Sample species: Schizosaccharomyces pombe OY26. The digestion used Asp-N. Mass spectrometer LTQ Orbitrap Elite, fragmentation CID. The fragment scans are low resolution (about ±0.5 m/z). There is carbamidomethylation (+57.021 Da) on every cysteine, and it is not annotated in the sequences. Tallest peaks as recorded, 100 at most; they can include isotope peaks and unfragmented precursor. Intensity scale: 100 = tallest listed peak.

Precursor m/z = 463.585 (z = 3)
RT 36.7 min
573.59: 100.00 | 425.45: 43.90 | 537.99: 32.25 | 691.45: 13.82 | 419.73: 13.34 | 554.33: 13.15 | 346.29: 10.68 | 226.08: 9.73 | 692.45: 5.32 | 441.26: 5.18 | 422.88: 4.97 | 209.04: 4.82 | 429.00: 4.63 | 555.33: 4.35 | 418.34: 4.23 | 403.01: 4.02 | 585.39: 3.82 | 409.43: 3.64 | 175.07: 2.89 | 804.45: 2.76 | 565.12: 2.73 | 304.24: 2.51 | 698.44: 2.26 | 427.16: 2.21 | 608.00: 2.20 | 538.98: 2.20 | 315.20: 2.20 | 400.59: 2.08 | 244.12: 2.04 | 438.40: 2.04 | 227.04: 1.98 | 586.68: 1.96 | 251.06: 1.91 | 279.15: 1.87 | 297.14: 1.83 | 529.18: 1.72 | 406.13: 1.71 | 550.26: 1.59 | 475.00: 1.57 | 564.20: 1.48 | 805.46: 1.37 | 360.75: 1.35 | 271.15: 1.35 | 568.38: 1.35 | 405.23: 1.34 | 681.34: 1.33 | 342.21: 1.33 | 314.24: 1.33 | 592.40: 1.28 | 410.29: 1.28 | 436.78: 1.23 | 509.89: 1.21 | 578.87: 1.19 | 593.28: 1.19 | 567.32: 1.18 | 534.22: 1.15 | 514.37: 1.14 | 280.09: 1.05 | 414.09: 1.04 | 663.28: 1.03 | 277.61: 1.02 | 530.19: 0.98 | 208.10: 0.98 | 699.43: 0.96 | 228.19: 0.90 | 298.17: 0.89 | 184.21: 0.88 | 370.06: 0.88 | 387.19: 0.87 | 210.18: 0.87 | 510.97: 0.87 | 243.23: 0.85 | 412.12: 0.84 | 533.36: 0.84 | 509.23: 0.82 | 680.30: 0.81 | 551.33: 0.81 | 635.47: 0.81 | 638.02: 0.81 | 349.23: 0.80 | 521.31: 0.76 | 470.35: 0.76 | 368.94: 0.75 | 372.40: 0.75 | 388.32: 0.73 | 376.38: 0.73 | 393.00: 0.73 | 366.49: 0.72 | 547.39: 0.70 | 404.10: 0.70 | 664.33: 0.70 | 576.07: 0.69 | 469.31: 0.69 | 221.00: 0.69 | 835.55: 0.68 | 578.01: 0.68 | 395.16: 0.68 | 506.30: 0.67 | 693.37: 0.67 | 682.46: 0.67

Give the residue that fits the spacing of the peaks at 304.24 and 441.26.
Gap: 137.02 | Match: histidine (H) | Residue mass: 137.06

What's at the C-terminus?
Arginine, symbol R.

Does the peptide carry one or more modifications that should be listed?
None.

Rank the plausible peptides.
DKAGNVIHLHER
Match confidence: 99%

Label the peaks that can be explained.
y1 = 175.07, y2 = 304.24, y3 = 441.26, y4 = 554.33, y5 = 691.45, y5++ = 346.29, y6 = 804.45, y6++ = 403.01, y9++ = 537.99, y10++ = 573.59, y11+++ = 425.45, b2 = 244.12, b3 = 315.20, b6 = 585.39, b7 = 698.44, b8++ = 418.34, b11++ = 608.00, b2-H2O = 226.08, y11-NH3+++ or y11-H2O+++ = 419.73, y4 isotope = 555.33, y5 isotope = 692.45, b7 isotope = 699.43, y6 isotope = 805.46

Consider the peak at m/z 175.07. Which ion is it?
m/z 175.07 is y1: the last residue (R), charge 1+.

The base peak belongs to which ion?
Assignment for m/z 573.59: y10++, i.e. the last 10 residues (AGNVIHLHER), charge 2+.